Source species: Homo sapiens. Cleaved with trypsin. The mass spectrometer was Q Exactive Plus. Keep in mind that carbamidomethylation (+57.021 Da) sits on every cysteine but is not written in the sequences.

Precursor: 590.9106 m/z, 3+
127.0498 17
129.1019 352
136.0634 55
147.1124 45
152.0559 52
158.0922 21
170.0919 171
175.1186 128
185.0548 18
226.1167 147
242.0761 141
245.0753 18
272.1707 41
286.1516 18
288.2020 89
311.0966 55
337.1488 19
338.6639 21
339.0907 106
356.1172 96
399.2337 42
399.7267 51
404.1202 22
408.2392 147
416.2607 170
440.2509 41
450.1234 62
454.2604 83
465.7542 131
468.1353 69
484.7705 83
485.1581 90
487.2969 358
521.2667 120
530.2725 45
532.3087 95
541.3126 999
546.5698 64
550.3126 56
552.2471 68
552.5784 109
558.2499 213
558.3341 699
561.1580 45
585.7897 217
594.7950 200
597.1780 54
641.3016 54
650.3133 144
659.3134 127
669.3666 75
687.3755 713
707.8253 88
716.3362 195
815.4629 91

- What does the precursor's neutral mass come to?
  The neutral mass is 1769.710 Da, from (m/z − 1.00728) × 3.

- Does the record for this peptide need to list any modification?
  Affirmative: phosphorylation on S2.

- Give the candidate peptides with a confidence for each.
  GS(+79.97)DNEEEDKEAAQLR
Probability correct: 99%
Competing matches: none in contention

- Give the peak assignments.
  541.3126  y5-NH3
687.3755  y6
558.3341  y5
487.2969  y4
585.7897  y10-H2O++
558.2499  prec-H3PO4+++
594.7950  y10++
716.3362  y12++
416.2607  y3
408.2392  y7++
650.3133  y11-H2O++
242.0761  b3-H3PO4
465.7542  y8++
175.1186  y1
659.3134  y11++
521.2667  y9-H2O++
356.1172  b4-H3PO4
815.4629  y7
485.1581  b5-H3PO4
288.2020  y2
707.8253  y12-NH3++
669.3666  y6-H2O
399.7267  y7-NH3++
530.2725  y9++
399.2337  y3-NH3
158.0922  y1-NH3
245.0753  internal ED
127.0498  b2-H3PO4

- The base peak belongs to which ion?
  The ion at m/z 541.3126 is y5-NH3, corresponding to the last 5 residues (AAQLR), charge 1+ after loss of ammonia.

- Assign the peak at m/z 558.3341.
  m/z 558.3341 represents y5, namely the last 5 residues (AAQLR), charge 1+.

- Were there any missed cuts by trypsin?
  missed=1; after K9.

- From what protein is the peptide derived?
  Elongation factor 1-delta (EEF1D, P29692), residues 161 to 175.